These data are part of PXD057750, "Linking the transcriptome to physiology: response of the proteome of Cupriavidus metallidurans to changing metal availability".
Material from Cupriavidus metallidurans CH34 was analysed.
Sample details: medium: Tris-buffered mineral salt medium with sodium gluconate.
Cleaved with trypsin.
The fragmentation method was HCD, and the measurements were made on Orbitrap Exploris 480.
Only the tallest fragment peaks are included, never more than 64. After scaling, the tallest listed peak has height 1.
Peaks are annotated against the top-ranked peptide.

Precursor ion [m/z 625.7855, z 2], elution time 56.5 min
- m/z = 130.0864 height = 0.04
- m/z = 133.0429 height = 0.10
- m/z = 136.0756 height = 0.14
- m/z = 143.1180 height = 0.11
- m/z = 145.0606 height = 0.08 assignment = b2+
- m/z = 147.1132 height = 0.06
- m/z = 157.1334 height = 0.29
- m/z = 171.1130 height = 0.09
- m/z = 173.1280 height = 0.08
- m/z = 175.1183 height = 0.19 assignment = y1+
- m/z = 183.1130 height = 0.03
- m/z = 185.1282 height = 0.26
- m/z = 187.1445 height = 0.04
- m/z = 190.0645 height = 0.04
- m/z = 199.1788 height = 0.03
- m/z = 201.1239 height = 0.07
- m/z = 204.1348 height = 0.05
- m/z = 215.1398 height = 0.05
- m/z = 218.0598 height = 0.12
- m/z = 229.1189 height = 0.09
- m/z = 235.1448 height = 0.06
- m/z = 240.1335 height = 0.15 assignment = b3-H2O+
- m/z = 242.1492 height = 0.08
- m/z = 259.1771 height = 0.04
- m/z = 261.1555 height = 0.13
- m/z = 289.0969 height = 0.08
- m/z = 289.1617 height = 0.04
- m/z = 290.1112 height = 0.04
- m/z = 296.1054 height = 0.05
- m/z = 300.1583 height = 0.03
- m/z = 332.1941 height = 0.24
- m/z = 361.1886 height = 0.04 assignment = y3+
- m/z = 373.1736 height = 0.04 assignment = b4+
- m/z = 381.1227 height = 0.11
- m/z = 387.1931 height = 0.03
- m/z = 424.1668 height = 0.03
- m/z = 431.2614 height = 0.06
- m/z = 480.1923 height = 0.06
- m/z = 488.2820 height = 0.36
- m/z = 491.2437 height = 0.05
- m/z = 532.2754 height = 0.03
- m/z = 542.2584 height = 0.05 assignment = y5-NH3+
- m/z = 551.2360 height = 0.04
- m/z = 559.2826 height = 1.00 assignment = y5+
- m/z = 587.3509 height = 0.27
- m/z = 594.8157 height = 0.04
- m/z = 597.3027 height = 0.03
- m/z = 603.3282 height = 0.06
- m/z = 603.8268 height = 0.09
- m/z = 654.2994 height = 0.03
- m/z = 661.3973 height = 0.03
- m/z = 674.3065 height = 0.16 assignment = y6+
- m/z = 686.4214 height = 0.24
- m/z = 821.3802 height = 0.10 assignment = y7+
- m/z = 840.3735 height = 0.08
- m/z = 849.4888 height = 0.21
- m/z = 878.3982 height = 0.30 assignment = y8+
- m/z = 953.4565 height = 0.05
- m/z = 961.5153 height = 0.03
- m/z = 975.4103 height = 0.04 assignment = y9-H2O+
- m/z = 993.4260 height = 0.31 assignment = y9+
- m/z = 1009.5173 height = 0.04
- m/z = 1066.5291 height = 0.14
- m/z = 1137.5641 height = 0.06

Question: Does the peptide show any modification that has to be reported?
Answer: None.

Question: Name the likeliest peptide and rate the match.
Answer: GSLDGFDPTGER - 99%
Apparently also in the isolation window: LAGC(cam)YVVGVAGGK [z=2] - y1+ 147.1132, b2+ 185.1282, y2+ 204.1348, b3+ 242.1492, y3+ 261.1555, y4+ 332.1941, y5+ 431.2614, y6+ 488.2820, y7+ 587.3509, y8+ 686.4214, y10+ 1009.5173, y11+ 1066.5291, y12+ 1137.5641